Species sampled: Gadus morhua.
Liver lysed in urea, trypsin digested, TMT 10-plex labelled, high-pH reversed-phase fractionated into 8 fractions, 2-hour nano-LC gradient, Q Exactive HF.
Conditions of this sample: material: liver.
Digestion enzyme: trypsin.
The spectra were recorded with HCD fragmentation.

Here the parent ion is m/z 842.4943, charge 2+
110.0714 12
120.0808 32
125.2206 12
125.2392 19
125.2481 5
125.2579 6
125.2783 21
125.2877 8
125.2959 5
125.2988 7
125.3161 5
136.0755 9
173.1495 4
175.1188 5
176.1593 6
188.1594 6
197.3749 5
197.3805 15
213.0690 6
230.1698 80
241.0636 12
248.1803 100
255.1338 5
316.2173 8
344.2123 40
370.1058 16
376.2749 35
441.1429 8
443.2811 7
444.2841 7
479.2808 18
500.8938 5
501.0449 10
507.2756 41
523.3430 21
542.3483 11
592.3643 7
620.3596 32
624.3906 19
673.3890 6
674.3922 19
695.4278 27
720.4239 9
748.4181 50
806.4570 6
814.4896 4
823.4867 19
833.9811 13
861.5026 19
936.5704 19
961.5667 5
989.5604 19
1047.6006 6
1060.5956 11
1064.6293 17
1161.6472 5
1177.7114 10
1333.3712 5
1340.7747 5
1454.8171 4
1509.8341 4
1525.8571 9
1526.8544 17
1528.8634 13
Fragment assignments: 120.0808 imm(F); 136.0755 imm(Y); 230.1698 tag ion; 316.2173 a1; 344.2123 b1; 376.2749 y1; 479.2808 a2; 507.2756 b2; 523.3430 y2; 592.3643 a3; 620.3596 b3; 624.3906 y3; 695.4278 y4; 720.4239 a4; 748.4181 b4; 806.4570 y5-NH3; 823.4867 y5; 833.9811 p-NH3++; 861.5026 b5; 936.5704 y6; 961.5667 a6; 989.5604 b6; 1047.6006 y7-NH3; 1060.5956 b7; 1064.6293 y7; 1161.6472 b8; 1177.7114 y8; 1340.7747 y9
Rank 1: [TMT6plex]-NYLQLQATFK[TMT6plex]
How sure: very strong, 99%
Mods: a TMT 6/10/11-plex tag on the N-terminus and a TMT 6/10/11-plex tag on K10
Molecular formula: C73[13C]8H128N16[15N]2O20
Stretches of unproven order: none